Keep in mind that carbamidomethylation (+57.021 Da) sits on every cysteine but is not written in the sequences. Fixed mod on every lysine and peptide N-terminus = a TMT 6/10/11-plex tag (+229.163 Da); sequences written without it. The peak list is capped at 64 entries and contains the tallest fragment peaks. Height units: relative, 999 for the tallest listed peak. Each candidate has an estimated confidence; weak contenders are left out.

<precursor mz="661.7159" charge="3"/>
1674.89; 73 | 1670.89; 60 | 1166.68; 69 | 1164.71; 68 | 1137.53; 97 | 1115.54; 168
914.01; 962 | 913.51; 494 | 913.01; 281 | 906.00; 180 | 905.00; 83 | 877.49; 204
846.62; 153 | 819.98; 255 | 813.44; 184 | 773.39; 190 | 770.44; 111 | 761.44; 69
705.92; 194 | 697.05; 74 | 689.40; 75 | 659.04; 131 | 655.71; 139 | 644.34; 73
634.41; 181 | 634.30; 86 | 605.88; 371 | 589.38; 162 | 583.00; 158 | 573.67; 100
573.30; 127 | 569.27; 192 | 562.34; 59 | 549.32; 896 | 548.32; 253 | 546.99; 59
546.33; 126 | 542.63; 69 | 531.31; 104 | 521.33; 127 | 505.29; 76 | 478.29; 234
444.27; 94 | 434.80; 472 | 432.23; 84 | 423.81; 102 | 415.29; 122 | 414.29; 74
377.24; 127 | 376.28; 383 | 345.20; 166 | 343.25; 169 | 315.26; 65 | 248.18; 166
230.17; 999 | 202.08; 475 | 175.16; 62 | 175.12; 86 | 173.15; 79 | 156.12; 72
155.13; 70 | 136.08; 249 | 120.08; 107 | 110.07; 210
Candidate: DVEAELNDLKK with a sodium ion in place of a proton (+21.982 Da); the site is not settled
Confidence: good, 90%
Precursor neutral mass: 1982.126 Da
Labelled peaks: [(230.17, "tag ion"), (345.20, "b1+"), (376.28, "y1+"), (415.29, "y3-NH3++"), (423.81, "y3++"), (444.27, "b2+"), (546.99, "y10+++"), (573.30, "b3+"), (605.88, "y6++"), (644.34, "b4+"), (655.71, "parent-H2O+++"), (705.92, "y8++"), (761.44, "y9-H2O++"), (770.44, "y9++"), (773.39, "b5+"), (819.98, "y10++"), (846.62, "y3+"), (1137.53, "b8+")]

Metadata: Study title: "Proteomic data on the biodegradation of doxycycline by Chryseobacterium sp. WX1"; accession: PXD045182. The biological source of the sample is Chryseobacterium sp. P567. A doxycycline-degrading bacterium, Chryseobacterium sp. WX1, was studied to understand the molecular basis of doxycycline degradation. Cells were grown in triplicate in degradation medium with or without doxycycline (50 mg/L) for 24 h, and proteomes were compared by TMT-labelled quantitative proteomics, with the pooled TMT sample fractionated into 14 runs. Recorded for this sample: strain: WX1; material: cells; time: 24 h; medium: doxycycline degradation medium. The digestion used trypsin. The mass spectrometer used was Orbitrap Exploris 480, with HCD as the fragmentation method.